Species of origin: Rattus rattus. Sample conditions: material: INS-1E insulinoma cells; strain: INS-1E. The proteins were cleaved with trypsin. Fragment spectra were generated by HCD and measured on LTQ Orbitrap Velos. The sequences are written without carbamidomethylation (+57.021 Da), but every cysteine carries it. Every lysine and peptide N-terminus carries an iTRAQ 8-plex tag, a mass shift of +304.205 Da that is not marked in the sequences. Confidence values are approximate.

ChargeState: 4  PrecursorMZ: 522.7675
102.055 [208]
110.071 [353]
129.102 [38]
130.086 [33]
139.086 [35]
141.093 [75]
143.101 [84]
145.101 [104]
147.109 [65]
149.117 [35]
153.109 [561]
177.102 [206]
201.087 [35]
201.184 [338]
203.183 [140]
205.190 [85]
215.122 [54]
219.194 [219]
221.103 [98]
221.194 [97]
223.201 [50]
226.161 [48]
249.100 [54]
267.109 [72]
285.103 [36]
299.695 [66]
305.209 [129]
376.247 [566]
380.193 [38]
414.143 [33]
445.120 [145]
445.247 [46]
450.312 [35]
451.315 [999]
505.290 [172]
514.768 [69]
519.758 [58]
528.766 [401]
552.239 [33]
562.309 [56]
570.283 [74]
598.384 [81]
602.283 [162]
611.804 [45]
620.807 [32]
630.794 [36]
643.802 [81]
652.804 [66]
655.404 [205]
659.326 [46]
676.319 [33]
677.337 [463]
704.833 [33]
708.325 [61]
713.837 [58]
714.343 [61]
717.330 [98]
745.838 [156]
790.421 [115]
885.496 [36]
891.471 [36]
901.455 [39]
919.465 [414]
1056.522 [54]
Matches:
  AEGDIEHM[+15.9949]TEGFK: 0.99
Modifications: oxidation on M8
Elemental formula: C76[13C]14H142N22[15N]2O30S
Calculated mass: 2087.0455 Da
Precursor mass error: -2.2 ppm
Explained intensity: 64%
Bonds covered: 12 of 12
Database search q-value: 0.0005
From protein: Ataxin-10 (Atxn10, Q9ER24)
Residues: 359-371
Measured neutral mass: 2087.041 Da
Peak assignments: 451.32 y1 +K, 226.16 y1++, 598.38 y2 +F, 299.70 y2++, 655.40 y3 +G, 885.50 y5 +TE, 376.25 b1 +A, 505.29 b2 +E, 562.31 b3 +G, 677.34 b4 +D, 790.42 b5 +I, 919.47 b6 +E, 1056.52 b7 +H, 528.77 b7++, 602.28 b8++ +M[+15.9949], 652.80 b9++ +T, 717.33 b10++ +E, 745.84 b11++ +G, 659.33 b4-H2O, 901.46 b6-H2O, 519.76 b7-H2O++, 643.80 b9-H2O++, 708.33 b10-H2O++, 891.47 a6, 249.10 internal-EH-H2O, 267.11 internal-EH, 285.10 internal-HM[+15.9949], 380.19 internal-IEH, 414.14 internal-EHM[+15.9949], 102.06 immonium E, 110.07 immonium H, 305.21 intact tag